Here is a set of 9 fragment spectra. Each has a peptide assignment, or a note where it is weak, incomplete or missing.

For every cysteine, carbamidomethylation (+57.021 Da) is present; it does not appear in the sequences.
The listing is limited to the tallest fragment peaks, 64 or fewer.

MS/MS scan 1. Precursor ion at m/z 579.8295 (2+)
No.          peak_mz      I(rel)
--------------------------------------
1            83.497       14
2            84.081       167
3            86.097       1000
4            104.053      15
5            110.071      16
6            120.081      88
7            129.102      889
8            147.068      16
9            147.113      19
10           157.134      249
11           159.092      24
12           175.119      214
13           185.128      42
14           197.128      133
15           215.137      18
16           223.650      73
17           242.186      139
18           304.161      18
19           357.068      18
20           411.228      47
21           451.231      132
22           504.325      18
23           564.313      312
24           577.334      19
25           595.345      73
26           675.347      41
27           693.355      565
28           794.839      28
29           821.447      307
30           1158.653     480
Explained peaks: 175.119 y1, 304.161 y2, 451.231 y3, 564.313 y4, 693.355 y5, 821.447 y6, 411.228 y6(2+), 595.345 b5, 675.347 y5-H2O, 577.334 b5-H2O, 197.128 a2, 1158.653 parent, 242.186 int(IK), 84.081 immonium K-NH3, 86.097 immonium L/I, 120.081 immonium F
Proposed peptides:
  [Gln->pyro-Glu]-QIIKEIFER - 99%
PTMs: cyclisation to pyroglutamate on the N-terminus
Calculated mass: 1157.6445 Da
Measured neutral mass: 1157.644 Da
Residues the ladder does not order: Q1-I3

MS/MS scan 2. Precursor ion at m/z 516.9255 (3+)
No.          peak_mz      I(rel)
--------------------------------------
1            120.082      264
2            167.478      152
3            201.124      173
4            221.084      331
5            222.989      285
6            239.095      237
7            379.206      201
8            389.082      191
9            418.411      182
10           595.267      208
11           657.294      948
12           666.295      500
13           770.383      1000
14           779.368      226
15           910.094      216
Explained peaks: 379.206 y3, 657.294 y5, 770.383 y6, 595.267 b5, 666.295 b6, 779.368 b7, 120.082 immonium F
Proposed peptides:
  EHAAWAILDYGFR - 90%
PTMs: none
Calculated mass: 1547.7521 Da
Measured neutral mass: 1547.755 Da
Residues the ladder does not order: E1-W5, D9-Y10, G11-R13

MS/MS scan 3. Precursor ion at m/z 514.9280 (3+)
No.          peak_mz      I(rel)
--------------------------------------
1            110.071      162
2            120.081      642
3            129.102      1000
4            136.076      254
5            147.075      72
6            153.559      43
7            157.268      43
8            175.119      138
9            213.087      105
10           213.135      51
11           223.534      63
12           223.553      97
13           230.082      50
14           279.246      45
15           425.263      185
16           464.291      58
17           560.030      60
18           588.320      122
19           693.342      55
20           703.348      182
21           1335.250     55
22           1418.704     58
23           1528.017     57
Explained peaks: 175.119 y1, 425.263 y3, 213.135 y3(2+), 588.320 y4, 703.348 y5, 213.087 int(PD), 110.071 immonium H, 120.081 immonium F, 136.076 immonium Y
Proposed peptides:
  [Gln->pyro-Glu]-QGLKPDAFDYHLR - 90%
PTMs: cyclisation to pyroglutamate on the N-terminus
Calculated mass: 1541.7627 Da
Measured neutral mass: 1541.762 Da
Residues the ladder does not order: Q1-F8, H11-L12

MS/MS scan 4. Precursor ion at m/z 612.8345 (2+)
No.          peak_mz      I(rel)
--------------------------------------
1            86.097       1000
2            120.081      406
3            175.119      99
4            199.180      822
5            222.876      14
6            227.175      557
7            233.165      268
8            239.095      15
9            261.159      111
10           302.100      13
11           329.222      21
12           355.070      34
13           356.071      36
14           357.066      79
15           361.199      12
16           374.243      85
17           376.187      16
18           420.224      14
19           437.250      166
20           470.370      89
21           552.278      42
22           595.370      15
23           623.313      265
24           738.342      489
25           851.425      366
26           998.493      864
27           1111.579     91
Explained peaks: 175.119 y1, 437.250 y3, 552.278 y4, 623.313 y5, 738.342 y6, 851.425 y7, 998.493 y8, 1111.579 y9, 227.175 b2, 374.243 b3, 420.224 y3-NH3, 199.180 a2, 233.165 int(LF-CO), 261.159 int(LF), 302.100 int(DAD), 376.187 int(FLD), 86.097 immonium L/I, 120.081 immonium F
Proposed peptides:
  ILFLDADYVR - 99%
PTMs: none
Calculated mass: 1223.6550 Da
Measured neutral mass: 1223.654 Da
Residues the ladder does not order: Y8-V9

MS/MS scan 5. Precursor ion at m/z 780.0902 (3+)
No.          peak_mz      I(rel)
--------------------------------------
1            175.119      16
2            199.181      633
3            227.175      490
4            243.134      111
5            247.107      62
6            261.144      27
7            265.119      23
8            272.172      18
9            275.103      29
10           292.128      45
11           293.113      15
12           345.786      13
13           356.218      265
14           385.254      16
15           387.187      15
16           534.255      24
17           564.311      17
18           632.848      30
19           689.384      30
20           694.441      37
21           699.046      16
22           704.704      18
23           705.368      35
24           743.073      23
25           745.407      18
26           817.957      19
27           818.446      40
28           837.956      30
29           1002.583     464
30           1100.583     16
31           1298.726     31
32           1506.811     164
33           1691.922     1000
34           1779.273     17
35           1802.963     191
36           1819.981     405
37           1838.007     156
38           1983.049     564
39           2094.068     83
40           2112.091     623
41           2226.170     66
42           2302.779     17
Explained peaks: 175.119 y1, 272.172 y2, 385.254 y3, 1002.583 y8, 632.848 y10(2+), 689.384 y11(2+), 1506.811 y12, 817.957 y13(2+), 1691.922 y14, 1819.981 y15, 1983.049 y16, 2112.091 y17, 704.704 y17(3+), 227.175 b2, 356.218 b3, 694.441 y6-NH3, 1100.583 y9-NH3, 837.956 y14-NH3(2+), 1802.963 y15-NH3, 2094.068 y17-H2O, 199.181 a2, 243.134 int(LE), 265.119 int(EY-CO), 275.103 int(EY-H2O), 292.128 int(YQ), 293.113 int(EY), 534.255 int(LEYQ)
Proposed peptides:
  LLEYQGKELFDQYGIRIPR - 99%
PTMs: none
Calculated mass: 2337.2481 Da
Measured neutral mass: 2337.249 Da
Residues the ladder does not order: F10-D11, Q12-R16

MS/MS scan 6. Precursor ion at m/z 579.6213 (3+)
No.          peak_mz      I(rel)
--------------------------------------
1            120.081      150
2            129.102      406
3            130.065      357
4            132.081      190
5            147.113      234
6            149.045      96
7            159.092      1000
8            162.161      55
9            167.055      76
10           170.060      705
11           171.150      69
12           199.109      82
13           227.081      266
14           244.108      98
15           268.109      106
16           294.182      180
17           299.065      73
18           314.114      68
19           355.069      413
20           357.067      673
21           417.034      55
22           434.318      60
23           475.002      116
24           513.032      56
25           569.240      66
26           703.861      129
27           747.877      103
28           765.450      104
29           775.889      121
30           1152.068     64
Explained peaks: 147.113 y1, 294.182 y2, 765.450 y6, 703.861 y12(2+), 775.889 y14(2+), 244.108 b2, 129.102 y1-H2O, 120.081 immonium F, 159.092 immonium W
Proposed peptides:
  WGSPTGEQETKELFK - 90%
PTMs: none
Calculated mass: 1735.8417 Da
Measured neutral mass: 1735.842 Da
Residues the ladder does not order: P4-E9, T10-L13

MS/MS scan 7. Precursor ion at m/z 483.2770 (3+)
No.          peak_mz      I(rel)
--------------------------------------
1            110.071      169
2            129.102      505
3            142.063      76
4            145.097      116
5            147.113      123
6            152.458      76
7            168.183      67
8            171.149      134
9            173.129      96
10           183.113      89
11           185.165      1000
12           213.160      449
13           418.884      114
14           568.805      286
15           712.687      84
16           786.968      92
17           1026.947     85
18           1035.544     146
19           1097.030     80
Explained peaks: 147.113 y1, 1035.544 y9, 568.805 y10(2+), 213.160 b2, 129.102 y1-H2O, 185.165 a2
Proposed peptides:
  IVVTAENFKVAEK - 90%
PTMs: none
Calculated mass: 1446.8082 Da
Measured neutral mass: 1446.809 Da
Residues the ladder does not order: I1-V2, A5-E12

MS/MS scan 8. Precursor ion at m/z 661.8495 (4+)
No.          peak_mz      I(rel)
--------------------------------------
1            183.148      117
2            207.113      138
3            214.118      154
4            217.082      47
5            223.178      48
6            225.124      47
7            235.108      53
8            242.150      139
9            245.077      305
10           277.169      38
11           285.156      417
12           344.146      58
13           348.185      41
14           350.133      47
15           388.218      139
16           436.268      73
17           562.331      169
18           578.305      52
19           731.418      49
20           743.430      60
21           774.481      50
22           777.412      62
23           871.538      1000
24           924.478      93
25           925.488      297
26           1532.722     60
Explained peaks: 562.331 y5, 774.481 y7, 871.538 y8, 436.268 y8(2+), 242.150 b2, 225.124 b2-NH3, 344.146 int(DEV)
Proposed peptides:
  LQDEVYAYRDSTGFKPLVTASRK - 60%
Measured neutral mass: 2643.369 Da

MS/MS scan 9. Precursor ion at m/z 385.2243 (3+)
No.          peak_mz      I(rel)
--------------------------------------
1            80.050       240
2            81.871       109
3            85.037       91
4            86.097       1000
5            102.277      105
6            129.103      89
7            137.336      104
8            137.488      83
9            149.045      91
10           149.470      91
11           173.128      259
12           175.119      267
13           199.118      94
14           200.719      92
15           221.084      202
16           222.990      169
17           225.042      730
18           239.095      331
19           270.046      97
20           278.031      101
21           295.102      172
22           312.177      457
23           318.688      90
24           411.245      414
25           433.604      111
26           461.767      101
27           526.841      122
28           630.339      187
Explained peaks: 175.119 y1, 312.177 y2, 411.245 y3, 630.339 b5, 86.097 immonium L/I
Proposed peptides:
  IRWSSLVHR - 99%
PTMs: none
Calculated mass: 1152.6516 Da
Measured neutral mass: 1152.651 Da
Residues the ladder does not order: I1-S5

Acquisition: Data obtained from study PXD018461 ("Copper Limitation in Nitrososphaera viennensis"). The sample is from Nitrososphaera viennensis EN76. Biomass filtered, bead-beating lysis, TRIzol protein extraction, methanol/acetone wash, in-solution Lys-C/trypsin digestion, desalting; 0.5 µg peptides on EASY-Spray C18, label-free DDA HCD on Q Exactive Plus. Proteolysis was carried out with trypsin. These spectra were measured on Q Exactive Plus. Fragments with a clear isotope pattern were recalculated as singly charged ions.